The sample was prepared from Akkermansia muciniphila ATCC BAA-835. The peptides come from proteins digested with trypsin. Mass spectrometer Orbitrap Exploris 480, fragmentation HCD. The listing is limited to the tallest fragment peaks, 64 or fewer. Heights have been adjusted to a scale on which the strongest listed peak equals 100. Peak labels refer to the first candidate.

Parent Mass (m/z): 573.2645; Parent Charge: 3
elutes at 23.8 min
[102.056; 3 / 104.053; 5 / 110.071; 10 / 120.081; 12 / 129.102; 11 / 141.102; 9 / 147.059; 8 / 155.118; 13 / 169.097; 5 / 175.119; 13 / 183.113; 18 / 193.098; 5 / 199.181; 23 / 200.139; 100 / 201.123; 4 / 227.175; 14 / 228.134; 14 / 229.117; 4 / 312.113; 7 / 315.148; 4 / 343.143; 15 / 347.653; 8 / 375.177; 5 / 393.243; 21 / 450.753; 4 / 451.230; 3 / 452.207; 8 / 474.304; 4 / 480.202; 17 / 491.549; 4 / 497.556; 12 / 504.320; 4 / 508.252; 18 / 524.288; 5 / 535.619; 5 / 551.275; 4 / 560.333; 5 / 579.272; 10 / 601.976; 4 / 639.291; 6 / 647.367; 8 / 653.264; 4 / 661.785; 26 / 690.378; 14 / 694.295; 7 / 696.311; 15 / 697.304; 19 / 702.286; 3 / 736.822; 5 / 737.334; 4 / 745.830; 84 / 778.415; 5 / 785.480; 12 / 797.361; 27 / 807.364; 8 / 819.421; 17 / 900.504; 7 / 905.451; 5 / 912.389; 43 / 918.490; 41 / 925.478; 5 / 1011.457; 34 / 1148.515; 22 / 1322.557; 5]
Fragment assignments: Imm-E 102.056, Imm-M 104.053, Imm-H 110.071, Imm-F 120.081, int. PA-CO 141.102, int. PA 169.097, y_1 175.119, a_2 200.139, b_2 228.134, int. C(+71.04)H 312.113, int. PAC(+71.04) 343.143, y_3 451.230, b_8-H2O^2 452.207, int. PAC(+71.04)H 480.202, y_13^3 497.556, y_4 508.252, int. PAC(+71.04)HV 579.272, y_5 639.291, y_11^2 661.785, int. PAC(+71.04)HVD 694.295, y_6 696.311, y_12^2 697.304, y_13-H2O^2 736.822, y_13^2 745.830, y_7 797.361, y_8 912.389, y_9 1011.457, y_10 1148.515, y_11 1322.557
Assignment: NLPAC(+71.04)HVDTGMGFER
Confidence: 0.90
Not ruled out: n/a
PTMs: propionamide on C5 | Theoretical neutral mass: 1716.7712 Da | Mass error: +0.3 ppm | Share of listed intensity explained: 64% | Bond coverage: 12 of 14 | Source protein: Alanine--tRNA ligase (alaS, B2UKT4) | Residues: 233-247 | Organism: Akkermansia muciniphila | Measured neutral mass: 1716.772 Da | Order taken from the database: N1-L2, F13-E14